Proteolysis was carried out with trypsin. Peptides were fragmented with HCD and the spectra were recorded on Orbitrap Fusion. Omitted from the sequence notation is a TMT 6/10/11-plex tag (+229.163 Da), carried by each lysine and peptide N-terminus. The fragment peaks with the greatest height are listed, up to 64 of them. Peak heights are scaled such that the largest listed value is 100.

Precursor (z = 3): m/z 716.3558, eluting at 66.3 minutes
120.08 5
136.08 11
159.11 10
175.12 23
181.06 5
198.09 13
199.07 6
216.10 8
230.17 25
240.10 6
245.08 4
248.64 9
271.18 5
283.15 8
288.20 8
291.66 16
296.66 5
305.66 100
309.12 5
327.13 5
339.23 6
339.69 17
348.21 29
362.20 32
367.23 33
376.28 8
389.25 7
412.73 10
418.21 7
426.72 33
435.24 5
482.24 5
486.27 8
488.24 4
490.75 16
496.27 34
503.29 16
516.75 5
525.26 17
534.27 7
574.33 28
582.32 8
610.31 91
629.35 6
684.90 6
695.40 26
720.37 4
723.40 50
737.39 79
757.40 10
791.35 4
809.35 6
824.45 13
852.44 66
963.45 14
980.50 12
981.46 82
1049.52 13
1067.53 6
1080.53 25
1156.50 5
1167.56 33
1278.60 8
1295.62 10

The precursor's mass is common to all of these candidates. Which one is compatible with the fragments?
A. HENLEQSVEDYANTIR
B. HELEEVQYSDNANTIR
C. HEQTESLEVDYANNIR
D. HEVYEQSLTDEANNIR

The answer is A.

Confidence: 99%
Fragment matches:
b3++: 305.66
b3+: 610.31
y8+: 981.46
y6+: 737.39
b5+: 852.44
b4+: 723.40
b2+: 496.27
b5++: 426.72
y10+: 1167.56
b1+: 367.23
b4++: 362.20
y5+: 574.33
a4+: 695.40
y9+: 1080.53
cleaved tag: 230.17
y1+: 175.12
b7-H2O++: 525.26
y4+: 503.29
b6++: 490.75
y8-H2O+: 963.45
internal QS-H2O: 198.09
b7-H2O+: 1049.52
a5+: 824.45
b6+: 980.50
immonium Y: 136.08
b2++: 248.64
y4-NH3+: 486.27
a3+: 582.32
y2+: 288.20
internal QS: 216.10
y3+: 389.25
b5-NH3++: 418.21
b7++: 534.27
a1+: 339.23
b7+: 1067.53
b6-NH3++: 482.24
b3-H2O++: 296.66
y2-NH3+: 271.18
internal ED: 245.08
y6-NH3+: 720.37